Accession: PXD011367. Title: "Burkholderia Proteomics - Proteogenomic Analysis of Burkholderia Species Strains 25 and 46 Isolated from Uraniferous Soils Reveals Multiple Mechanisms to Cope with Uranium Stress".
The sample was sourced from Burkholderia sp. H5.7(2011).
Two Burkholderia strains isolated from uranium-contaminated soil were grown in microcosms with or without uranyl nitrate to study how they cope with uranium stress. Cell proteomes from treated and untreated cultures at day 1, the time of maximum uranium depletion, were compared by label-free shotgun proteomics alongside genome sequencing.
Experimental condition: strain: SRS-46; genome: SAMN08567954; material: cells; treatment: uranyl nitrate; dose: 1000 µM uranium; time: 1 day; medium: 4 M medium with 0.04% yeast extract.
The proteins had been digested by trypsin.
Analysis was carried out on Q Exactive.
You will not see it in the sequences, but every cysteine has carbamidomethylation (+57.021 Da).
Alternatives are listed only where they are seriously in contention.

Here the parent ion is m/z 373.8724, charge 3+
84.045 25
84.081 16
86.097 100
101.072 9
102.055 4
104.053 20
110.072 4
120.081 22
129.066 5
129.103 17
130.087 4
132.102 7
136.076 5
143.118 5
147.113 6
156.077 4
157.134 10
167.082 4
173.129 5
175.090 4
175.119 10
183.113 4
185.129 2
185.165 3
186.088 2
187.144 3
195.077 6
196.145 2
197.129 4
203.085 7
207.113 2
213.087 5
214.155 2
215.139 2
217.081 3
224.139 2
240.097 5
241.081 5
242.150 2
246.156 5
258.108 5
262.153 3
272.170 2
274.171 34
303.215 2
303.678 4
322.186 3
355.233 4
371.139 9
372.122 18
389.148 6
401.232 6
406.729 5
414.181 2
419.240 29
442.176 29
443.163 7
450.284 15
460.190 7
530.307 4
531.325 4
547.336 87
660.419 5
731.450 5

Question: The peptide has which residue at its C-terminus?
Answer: K, lysine.

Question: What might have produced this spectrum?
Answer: QEMAIPFRK
Conf.: 99%

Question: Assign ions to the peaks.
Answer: 84.045 (imm E-H2O); 84.081 (imm K-NH3); 86.097 (imm L/I); 101.072 (a1); 102.055 (imm E); 104.053 (imm M); 120.081 (imm F); 129.103 (y1-H2O); 130.087 (y1-NH3); 147.113 (y1); 157.134 (int(AI-CO)); 175.090 (int(MA-CO)); 185.129 (int(AI)); 203.085 (int(MA)); 240.097 (b2-H2O); 241.081 (b2-NH3); 258.108 (b2); 274.171 (y4++); 303.215 (y2); 371.139 (b3-H2O); 372.122 (b3-NH3); 389.148 (b3); 401.232 (int(PFR)); 442.176 (b4-H2O); 443.163 (b4-NH3); 450.284 (y3); 460.190 (b4); 530.307 (y4-NH3); 547.336 (y4); 660.419 (y5); 731.450 (y6)

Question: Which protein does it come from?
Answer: Transporter substrate-binding domain-containing protein (JAO13_39870, A0A8I1AWZ4, Burkholderia cepacia), residues 218 to 226 (not unique: other genes encoding it, 14).

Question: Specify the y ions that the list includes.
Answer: y1, y2, y3, y4, y5 and y6.

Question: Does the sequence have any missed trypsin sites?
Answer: Yes, 1: after R8.

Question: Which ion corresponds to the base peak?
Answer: The ion at m/z 86.097 is imm L/I, corresponding to the immonium ion of leucine or isoleucine.